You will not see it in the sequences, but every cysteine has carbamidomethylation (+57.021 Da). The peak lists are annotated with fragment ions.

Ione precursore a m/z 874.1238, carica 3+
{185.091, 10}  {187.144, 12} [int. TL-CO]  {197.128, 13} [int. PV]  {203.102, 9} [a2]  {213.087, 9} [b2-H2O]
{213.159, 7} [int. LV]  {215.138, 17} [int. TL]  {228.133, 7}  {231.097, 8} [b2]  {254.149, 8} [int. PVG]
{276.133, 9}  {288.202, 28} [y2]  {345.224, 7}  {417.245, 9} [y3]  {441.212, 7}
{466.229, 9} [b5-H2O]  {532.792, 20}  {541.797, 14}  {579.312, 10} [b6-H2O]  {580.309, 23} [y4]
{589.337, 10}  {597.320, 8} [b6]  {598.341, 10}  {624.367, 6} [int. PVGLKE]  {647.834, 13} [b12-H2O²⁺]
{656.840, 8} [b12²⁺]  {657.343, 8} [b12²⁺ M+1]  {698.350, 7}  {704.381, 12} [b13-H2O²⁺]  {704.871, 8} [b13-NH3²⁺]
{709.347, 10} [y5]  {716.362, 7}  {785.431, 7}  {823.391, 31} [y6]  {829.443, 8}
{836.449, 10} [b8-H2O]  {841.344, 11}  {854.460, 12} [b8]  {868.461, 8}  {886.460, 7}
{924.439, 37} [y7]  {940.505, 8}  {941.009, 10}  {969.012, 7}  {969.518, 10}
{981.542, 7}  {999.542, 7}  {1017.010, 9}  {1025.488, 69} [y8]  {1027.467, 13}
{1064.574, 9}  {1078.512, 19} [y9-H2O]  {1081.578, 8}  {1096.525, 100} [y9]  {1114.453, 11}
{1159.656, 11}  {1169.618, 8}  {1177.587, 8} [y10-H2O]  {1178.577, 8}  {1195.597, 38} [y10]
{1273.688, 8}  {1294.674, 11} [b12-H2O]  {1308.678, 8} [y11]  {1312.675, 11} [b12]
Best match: ETPVGLKEPPYTLVATTNEYEIR
Estimated confidence: 99%
Modified residues: none | Elemental formula: C118H186N28O39 | Calculated mass: 2619.3432 Da | Precursor mass error: +2.4 ppm | Explained intensity: 68% | Protein's organism: Phaeodactylum tricornutum | Neutral mass: 2619.350 Da

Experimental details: Sampled organism(s): Phaeodactylum tricornutum. Sample conditions: material: cells. Protein digestion was performed with trypsin. What were the spectra measured on? Q Exactive Plus.